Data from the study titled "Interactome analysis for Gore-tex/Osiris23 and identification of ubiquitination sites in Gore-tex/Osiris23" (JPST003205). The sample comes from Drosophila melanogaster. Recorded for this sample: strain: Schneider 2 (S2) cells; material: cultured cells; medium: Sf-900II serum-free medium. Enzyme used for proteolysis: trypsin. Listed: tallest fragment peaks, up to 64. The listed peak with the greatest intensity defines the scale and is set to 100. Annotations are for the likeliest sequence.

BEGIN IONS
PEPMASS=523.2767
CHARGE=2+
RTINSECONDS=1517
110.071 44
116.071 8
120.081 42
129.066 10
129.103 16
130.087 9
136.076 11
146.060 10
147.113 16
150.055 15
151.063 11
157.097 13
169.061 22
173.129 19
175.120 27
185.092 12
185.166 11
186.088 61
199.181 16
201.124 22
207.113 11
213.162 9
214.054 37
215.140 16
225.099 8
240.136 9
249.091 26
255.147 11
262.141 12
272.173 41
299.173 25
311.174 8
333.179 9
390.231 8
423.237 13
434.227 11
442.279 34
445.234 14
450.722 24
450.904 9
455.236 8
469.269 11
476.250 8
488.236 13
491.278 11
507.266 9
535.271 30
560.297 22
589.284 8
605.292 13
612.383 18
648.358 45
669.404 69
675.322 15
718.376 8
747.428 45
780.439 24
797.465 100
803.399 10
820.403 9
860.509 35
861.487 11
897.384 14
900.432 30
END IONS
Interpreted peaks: y(1) = 175.120, b(2)-CH4SO = 185.092, b(2) = 249.091, y(2)-NH3 = 255.147, y(2) = 272.173, y(4) = 442.279, prec-CH4SO^2 = 491.278, y(6) = 612.383, y(7) = 669.404, y(8)-NH3 = 780.439, y(8) = 797.465
Sequences that fit:
- TM[+15.9949]QGGIGIPR | 0.99
Molecular formula: C43H76N14O14S
Calculated monoisotopic mass: 1044.5386 Da
Precursor mass error: +0.2 ppm
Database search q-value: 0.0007
Protein match: Discs overgrown protein kinase (dco, O76324)
Precursor neutral mass: 1044.539 Da